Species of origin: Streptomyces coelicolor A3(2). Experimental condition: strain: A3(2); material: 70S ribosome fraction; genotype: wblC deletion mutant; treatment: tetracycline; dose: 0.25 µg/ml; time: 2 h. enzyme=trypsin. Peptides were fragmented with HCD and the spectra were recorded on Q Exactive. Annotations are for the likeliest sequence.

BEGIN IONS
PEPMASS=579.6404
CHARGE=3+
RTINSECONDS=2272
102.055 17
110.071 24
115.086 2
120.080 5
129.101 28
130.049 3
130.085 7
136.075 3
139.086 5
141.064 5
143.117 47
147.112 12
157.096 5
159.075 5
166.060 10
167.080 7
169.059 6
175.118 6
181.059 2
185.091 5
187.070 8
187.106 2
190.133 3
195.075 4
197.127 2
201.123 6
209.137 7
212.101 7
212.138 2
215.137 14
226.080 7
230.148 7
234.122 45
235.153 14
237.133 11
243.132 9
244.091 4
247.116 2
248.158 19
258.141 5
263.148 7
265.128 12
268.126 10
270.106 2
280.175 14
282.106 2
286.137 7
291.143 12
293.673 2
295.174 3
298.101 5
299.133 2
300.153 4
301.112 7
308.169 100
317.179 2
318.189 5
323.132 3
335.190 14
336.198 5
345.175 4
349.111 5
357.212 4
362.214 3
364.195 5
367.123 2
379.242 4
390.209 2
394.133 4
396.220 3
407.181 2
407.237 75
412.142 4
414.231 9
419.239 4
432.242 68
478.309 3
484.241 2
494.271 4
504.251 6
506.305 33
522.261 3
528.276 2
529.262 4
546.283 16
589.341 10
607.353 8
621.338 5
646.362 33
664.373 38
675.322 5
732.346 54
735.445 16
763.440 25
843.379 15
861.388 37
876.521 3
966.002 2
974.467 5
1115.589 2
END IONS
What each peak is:
y1 +K	147.112
y2 +T	248.158
y3 +S	335.190
y4 +P	432.242
y5 +N	546.283
y6 +E	675.322
y7 +G	732.346
y8 +E	861.388
y9 +I	974.467
b2 +[+57.0215]-IH	308.169
b3 +V	407.237
b4 +V	506.305
b5 +T	607.353
b6 +G	664.373
b7 +V	763.440
b8 +I	876.521
y1-H2O	129.101
y1-NH3	130.085
y2-H2O	230.148
y3-H2O	317.179
y4-H2O	414.231
y5-H2O	528.276
y5-NH3	529.262
y8-H2O	843.379
b5-H2O	589.341
b5-H2O²⁺	295.174
b6-H2O	646.362
a1	143.117
a2	280.175
a3	379.242
a4	478.309
a7	735.445
TG-H2O internal	141.064
GV internal	157.096
TG internal	159.075
PS-H2O internal	167.080
EG-H2O internal	169.059
PS internal	185.091
EG internal	187.070
VT internal	201.123
HV-CO internal	209.137
NP internal	212.101
IE-CO internal	215.137
EN-H2O internal	226.080
HV internal	237.133
IE internal	243.132
EN internal	244.091
VTG internal	258.141
PST-H2O internal	268.126
PST internal	286.137
NPS internal	299.133
IEG internal	300.153
GEN internal	301.112
HVV internal	336.198
VVTG internal	357.212
Imm-E	102.055
Imm-H	110.071
Candidate sequences: {"[+57.0215]-IHVVTGVIEGENPSTK": "60%", "IH[+57.0215]VVTGVIEGENPSTK": "10%"}
Localization is not certain.
Precursor neutral mass: 1735.899 Da